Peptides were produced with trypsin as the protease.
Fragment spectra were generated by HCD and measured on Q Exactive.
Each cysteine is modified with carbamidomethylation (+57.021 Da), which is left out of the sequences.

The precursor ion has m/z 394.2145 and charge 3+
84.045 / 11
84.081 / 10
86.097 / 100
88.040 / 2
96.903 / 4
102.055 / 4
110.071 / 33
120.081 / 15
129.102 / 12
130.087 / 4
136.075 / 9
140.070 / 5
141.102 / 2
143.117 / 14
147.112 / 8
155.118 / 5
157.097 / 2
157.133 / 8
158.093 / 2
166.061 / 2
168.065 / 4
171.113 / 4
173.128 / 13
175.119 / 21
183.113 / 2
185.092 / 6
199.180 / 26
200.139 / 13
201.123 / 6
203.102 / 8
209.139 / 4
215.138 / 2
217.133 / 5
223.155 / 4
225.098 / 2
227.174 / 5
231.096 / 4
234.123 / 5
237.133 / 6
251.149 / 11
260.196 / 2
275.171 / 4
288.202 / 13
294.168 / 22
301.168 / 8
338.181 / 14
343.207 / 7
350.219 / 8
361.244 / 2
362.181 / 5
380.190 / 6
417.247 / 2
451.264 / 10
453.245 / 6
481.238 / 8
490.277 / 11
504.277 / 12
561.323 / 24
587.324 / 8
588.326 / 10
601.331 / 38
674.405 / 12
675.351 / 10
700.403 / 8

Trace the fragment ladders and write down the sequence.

Precursor: m/z 394.2145; charge: 3+; neutral mass: 1179.622 Da.

y series, read from the C-terminus, beginning at water plus a proton (19.018):
y1 175.119: +156.101 = R
y2 288.202: +113.083 = L/I
y3 417.247: +129.045 = E
y4 504.277: +87.030 = S
y5 601.331: +97.054 = P
y6 700.403: +99.072 = V
From the last y ion up to MH+: 480.23 = a gap, left open

b ions read from the N-terminal end; the starting point is a proton (1.007):
b2 231.096: +230.089 = a mass that would fit E + T
b4 481.238: +250.142 = a mass that would fit H + L/I

So far the sequence reads <230.089><250.142>VPSELR, with masses in place of the unread parts. L is written for L/I.

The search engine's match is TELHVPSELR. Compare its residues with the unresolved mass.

230.089: TE, 230.090 by calculation
250.142: LH, 250.143 by calculation
Total: 1179.625 Da calculated, 1179.622 Da from the precursor.

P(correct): 99%
Fragment assignments:
- 86.097: Imm-L/I
- 601.331: y5
- 110.071: Imm-H
- 175.119: y1
- 288.202: y2
- 504.277: y4
- 84.045: Imm-E-18
- 700.403: y6
- 350.219: int(LHV)
- 203.102: a2
- 481.238: b4
- 301.168: y5^2
- 380.190: int(ELH)
- 453.245: a4
- 362.181: int(ELH-18)
- 102.055: Imm-E
- 231.096: b2
- 417.247: y3
- 158.093: y1-17